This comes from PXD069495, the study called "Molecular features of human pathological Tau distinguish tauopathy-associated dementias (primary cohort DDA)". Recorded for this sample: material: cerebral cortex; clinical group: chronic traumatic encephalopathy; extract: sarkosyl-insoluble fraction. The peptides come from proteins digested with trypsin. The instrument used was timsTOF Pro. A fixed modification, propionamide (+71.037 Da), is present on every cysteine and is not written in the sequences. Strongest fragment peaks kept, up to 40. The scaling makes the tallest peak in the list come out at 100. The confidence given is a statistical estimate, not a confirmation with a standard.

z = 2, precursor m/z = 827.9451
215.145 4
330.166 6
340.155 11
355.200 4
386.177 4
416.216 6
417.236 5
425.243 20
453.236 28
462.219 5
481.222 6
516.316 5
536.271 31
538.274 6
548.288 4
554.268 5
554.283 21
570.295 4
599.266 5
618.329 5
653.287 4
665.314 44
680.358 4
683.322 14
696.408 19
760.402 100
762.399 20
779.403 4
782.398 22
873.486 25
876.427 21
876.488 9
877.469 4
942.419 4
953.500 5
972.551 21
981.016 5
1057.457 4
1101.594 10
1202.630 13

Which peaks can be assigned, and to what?
330.166 int. TEV | 340.155 b3 | 453.236 b4 | 516.316 y4 | 536.271 b5-H2O | 554.283 b5 | 665.314 b6-H2O | 683.322 b6 | 696.408 y6-CH4SO | 760.402 y6 | 782.398 b7 | 873.486 y7 | 877.469 b8-H2O | 972.551 y8 | 1101.594 y9 | 1202.630 y10

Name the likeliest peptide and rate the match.
(-17.03)-QEVITEVIPM(+15.99)LEVR
Certainty: 0.99